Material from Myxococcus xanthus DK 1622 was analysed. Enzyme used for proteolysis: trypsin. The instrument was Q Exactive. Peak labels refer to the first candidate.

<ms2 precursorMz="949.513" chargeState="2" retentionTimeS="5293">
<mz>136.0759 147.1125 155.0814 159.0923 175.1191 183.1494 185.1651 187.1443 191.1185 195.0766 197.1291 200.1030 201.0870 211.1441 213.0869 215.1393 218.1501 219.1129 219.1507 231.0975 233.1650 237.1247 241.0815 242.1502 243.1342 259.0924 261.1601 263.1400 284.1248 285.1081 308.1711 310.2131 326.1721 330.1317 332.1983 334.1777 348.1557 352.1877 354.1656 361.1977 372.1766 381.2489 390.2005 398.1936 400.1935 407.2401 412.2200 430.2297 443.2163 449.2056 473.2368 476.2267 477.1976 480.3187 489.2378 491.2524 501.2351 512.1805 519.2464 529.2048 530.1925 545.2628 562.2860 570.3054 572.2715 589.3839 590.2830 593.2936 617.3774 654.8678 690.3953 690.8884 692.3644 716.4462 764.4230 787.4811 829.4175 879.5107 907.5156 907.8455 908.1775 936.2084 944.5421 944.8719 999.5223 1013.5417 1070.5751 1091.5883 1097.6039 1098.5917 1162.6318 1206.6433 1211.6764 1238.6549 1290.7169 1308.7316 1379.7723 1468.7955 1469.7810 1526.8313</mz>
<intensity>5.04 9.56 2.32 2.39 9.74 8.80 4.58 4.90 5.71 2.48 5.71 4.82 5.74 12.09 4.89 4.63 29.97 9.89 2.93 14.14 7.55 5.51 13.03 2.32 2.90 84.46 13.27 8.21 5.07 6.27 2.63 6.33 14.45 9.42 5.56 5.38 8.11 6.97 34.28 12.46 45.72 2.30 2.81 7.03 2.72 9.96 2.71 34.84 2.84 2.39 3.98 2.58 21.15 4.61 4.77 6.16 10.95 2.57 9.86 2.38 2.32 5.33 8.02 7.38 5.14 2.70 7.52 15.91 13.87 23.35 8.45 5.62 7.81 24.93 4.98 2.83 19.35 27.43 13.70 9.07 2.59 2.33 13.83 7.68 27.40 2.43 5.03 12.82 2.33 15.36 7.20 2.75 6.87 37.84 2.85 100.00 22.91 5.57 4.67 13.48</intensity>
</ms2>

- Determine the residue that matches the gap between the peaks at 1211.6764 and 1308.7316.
  The residue matching the gap of 97.0552 is proline (P), residue mass 97.0528.

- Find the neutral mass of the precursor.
  The calculation (m/z − 1.00728) × 2 returns 1897.011 Da.

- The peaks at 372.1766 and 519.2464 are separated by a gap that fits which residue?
  The separation is 147.0698, consistent with phenylalanine (F) at residue mass 147.0684.

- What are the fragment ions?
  {"y1 +K": 147.1125, "y2 +A": 218.1501, "y4 +PD": 430.2297, "y5 +Y": 593.2936, "y6 +V": 692.3644, "y7 +H": 829.4175, "y9 +GL": 999.5223, "y10 +V": 1098.5917, "y11 +L": 1211.6764, "y12 +P": 1308.7316, "y12²⁺": 654.8678, "y13 +A": 1379.7723, "y13²⁺": 690.3953, "y14 +F": 1526.8313, "b2 +EE": 259.0924, "b3 +I": 372.1766, "b4 +F": 519.2464, "b5 +A": 590.2830, "b11": 1206.6433, "b13 +VY": 1468.7955, "y4-H2O": 412.2200, "y12-H2O": 1290.7169, "b2-H2O": 241.0815, "b3-H2O": 354.1656, "b4-H2O": 501.2351, "b5-H2O": 572.2715, "a2": 231.0975, "a4": 491.2524, "a5": 562.2860, "internal PL-CO": 183.1494, "internal FA-CO": 191.1185, "internal PL": 211.1441, "internal PD": 213.0869, "internal EI-CO": 215.1393, "internal FA": 219.1129, "internal IF-CO": 233.1650, "internal EI": 243.1342, "internal IF": 261.1601, "internal VY": 263.1400, "internal PDA": 284.1248, "internal GLH": 308.1711, "internal PLV": 310.2131, "internal IFA": 332.1983, "internal APLV": 381.2489, "internal EIF": 390.2005, "internal VGLH": 407.2401, "internal PLVGL": 480.3187, "internal PLVGLH": 617.3774, "Y immonium": 136.0759}

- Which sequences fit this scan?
  EEIFAPLVGLHVYPDAK
Estimated confidence: fairly high
Close rivals: -

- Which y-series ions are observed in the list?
  y1, y2, y4, y5, y6, y7, y9, y10, y11, y12, y13 and y14.

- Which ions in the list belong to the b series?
  b2, b3, b4, b5, b11 and b13.